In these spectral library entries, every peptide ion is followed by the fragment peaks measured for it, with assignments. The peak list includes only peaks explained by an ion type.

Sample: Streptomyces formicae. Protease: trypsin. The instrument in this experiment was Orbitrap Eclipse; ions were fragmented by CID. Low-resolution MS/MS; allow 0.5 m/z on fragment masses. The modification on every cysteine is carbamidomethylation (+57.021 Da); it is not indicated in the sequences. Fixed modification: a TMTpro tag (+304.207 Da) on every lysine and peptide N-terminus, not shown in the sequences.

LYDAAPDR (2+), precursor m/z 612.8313
mz 175.07 intensity 24 y1;
mz 370.12 intensity 76 y3-NH3;
mz 387.15 intensity 37 y3;
mz 390.27 intensity 21 a1;
mz 418.25 intensity 79 b1;
mz 529.30 intensity 1000 y5;
mz 530.22 intensity 68 y5 iso1;
mz 581.40 intensity 37 b2;
mz 603.83 intensity 124 prec-H2O²⁺;
mz 644.24 intensity 30 y6;
mz 696.41 intensity 944 b3;
mz 697.40 intensity 56 b3 iso1;
mz 767.41 intensity 42 b4;
mz 807.42 intensity 91 y7;
mz 838.39 intensity 205 b5;
mz 1050.51 intensity 282 b7;
mz 1051.37 intensity 33 b7 iso1
Certainty: very high, 99%

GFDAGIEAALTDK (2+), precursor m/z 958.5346
mz 451.34 intensity 686 y1;
mz 566.34 intensity 235 y2;
mz 624.37 intensity 748 b3;
mz 667.43 intensity 443 y3;
mz 695.53 intensity 114 y11-H2O²⁺ or b4;
mz 752.44 intensity 149 b5;
mz 780.48 intensity 326 y4;
mz 837.55 intensity 141 a6;
mz 851.57 intensity 345 y5;
mz 865.51 intensity 367 b6;
mz 922.55 intensity 517 y6;
mz 949.58 intensity 156 prec-H2O²⁺;
mz 994.53 intensity 430 b7;
mz 1051.58 intensity 370 y7;
mz 1065.55 intensity 306 b8;
mz 1136.57 intensity 501 b9;
mz 1221.73 intensity 399 y9;
mz 1249.70 intensity 488 b10;
mz 1292.79 intensity 1000 y10;
mz 1293.78 intensity 184 y10 iso1;
mz 1350.72 intensity 197 b11;
mz 1407.74 intensity 149 y11;
mz 1465.73 intensity 868 b12;
mz 1466.76 intensity 183 b12 iso1
Certainty: very high, 99%

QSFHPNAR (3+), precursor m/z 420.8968
mz 297.61 intensity 84 y5²⁺;
mz 402.89 intensity 1000 b4²⁺;
mz 451.28 intensity 47 b5²⁺;
mz 457.23 intensity 804 y4;
mz 458.19 intensity 134 y4 iso1;
mz 520.28 intensity 99 b2;
mz 594.29 intensity 86 y5;
mz 667.37 intensity 308 b3;
mz 668.38 intensity 68 b3 iso1
Certainty: very high, 99%